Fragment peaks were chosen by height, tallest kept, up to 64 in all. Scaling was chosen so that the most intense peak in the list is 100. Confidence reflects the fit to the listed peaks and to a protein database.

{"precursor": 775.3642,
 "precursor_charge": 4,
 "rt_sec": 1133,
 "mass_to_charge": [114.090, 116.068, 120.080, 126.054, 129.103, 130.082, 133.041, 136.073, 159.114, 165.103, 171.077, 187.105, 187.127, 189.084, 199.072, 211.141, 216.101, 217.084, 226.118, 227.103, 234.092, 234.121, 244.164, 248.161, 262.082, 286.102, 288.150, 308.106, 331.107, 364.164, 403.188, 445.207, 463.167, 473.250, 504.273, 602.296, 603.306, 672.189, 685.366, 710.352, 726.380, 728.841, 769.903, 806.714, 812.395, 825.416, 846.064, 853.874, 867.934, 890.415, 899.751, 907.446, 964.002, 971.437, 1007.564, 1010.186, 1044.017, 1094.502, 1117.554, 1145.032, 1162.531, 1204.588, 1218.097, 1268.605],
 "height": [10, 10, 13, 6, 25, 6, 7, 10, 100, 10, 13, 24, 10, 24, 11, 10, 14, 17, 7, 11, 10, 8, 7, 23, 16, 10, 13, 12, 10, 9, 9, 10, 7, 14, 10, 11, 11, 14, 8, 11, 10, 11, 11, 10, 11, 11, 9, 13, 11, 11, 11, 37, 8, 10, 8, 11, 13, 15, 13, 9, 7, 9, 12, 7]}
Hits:
#1 SVTDC(+57.02)TSNFC(+57.02)LFQSNSKDLLFRDDTK	90%
Theoretical neutral mass: 3097.4121 Da | Source protein: Serotransferrin (TF, Q29443) | Protein positions: 637-662 | Order taken from the database: S1-V2, T3-D4, S7-N8, F12-Q13, N15-D18, L19-D24, T25-K26
Fragment annotation: 120.080 imm(F) | 129.103 y1-H2O | 159.114 a2 | 187.105 b2 | 199.072 internal TD-H2O | 217.084 internal TD | 248.161 y2 | 308.106 internal FC(+57.02) | 403.188 b4 | 445.207 internal NSKD | 504.273 y8^2 | 726.380 y12^2 | 728.841 y24^4 | 769.903 y13^2 | 812.395 y20^3 | 825.416 y14-NH3^2 | 846.064 y21^3 | 907.446 y15^2 | 964.002 y16^2 | 971.437 y24^3 | 1007.564 y8 | 1044.017 y17^2 | 1117.554 y18^2 | 1218.097 y20^2 | 1268.605 y21^2

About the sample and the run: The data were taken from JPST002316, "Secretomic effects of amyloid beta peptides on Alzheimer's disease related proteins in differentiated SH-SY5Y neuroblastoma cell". Origin (species): Homo sapiens. The protein sample was treated with trypsin for digestion. The data were collected using HCD fragmentation.